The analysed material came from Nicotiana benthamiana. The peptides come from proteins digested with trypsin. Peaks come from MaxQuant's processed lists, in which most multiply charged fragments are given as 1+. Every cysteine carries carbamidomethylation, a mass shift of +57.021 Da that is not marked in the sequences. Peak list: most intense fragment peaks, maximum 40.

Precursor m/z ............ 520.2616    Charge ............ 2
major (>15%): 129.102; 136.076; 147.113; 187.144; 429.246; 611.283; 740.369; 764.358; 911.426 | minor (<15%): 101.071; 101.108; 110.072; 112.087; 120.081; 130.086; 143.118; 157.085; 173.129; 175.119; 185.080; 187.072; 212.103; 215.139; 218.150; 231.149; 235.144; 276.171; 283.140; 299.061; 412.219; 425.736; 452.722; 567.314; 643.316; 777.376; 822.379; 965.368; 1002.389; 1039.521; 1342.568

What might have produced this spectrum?
KFGYDPNAK (0.99)

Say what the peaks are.
129.10 = y1-18; 429.25 = y4; 911.43 = y8; 764.36 = y7; 611.28 = b5; 136.08 = immonium Y; 147.11 = y1; 1039.52 = precursor; 130.09 = y1-17; 218.15 = y2; 120.08 = immonium F; 212.10 = int. PN; 283.14 = int. PNA; 276.17 = b2; 101.11 = a1; 412.22 = y4-17; 822.38 = b7

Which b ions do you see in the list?
b2, b5 and b7.